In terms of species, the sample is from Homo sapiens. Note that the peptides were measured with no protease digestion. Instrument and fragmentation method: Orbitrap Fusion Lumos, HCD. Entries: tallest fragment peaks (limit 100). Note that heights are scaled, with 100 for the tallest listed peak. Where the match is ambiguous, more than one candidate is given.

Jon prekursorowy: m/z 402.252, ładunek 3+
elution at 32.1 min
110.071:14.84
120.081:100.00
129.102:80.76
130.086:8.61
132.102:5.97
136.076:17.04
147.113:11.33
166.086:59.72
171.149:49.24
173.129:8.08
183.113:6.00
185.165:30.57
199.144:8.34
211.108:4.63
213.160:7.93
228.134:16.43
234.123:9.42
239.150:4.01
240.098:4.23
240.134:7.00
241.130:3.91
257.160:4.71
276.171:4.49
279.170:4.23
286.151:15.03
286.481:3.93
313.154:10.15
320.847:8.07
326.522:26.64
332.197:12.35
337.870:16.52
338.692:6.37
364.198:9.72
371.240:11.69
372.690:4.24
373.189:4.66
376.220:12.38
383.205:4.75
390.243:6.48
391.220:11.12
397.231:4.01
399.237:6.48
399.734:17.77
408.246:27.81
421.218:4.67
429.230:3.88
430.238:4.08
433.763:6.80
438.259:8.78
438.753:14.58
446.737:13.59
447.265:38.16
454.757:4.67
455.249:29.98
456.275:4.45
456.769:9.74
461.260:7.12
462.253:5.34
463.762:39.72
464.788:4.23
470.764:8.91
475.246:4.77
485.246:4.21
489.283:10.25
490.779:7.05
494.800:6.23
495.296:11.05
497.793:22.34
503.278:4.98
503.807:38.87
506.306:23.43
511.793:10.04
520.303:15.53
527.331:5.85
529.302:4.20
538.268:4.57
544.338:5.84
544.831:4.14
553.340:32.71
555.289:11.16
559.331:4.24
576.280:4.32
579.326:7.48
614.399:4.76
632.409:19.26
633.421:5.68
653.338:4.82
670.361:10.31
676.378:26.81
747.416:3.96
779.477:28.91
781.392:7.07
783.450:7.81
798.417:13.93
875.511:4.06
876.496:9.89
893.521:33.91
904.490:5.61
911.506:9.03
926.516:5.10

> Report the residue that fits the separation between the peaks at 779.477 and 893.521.
Gap: 114.044 | Match: asparagine (N) | Residue mass: 114.043

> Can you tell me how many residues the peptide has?
The peptide has 10 residues.

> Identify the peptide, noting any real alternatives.
- VVINFKKTQK (prob. 0.99)

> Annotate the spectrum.
120.08 (imm. F) | 129.10 (y1-H2O) | 171.15 (a2) | 503.81 (y8++) | 447.27 (y7++) | 893.52 (y7) | 553.34 (y9++) | 779.48 (y6) | 632.41 (y5) | 438.75 (y7-NH3++) | 376.22 (y3) | 147.11 (y1) | 495.30 (y8-NH3++) | 876.50 (y7-NH3) | 438.26 (y7-H2O++) | 130.09 (y1-NH3) | 199.14 (b2) | 390.24 (y6++) | 494.80 (y8-H2O++) | 544.34 (y9-H2O++) | 614.40 (y5-H2O) | 257.16 (y2-H2O) | 544.83 (y9-NH3++) | 875.51 (y7-H2O)

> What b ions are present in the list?
b2.

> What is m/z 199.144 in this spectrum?
The peak at m/z 199.144 belongs to b2, i.e. the first 2 residues (VV), charge 1+.

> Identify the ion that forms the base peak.
m/z: 120.081 | Ion: imm. F | Description: the immonium ion of phenylalanine

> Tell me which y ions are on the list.
y1, y3, y5, y6, y7, y8 and y9.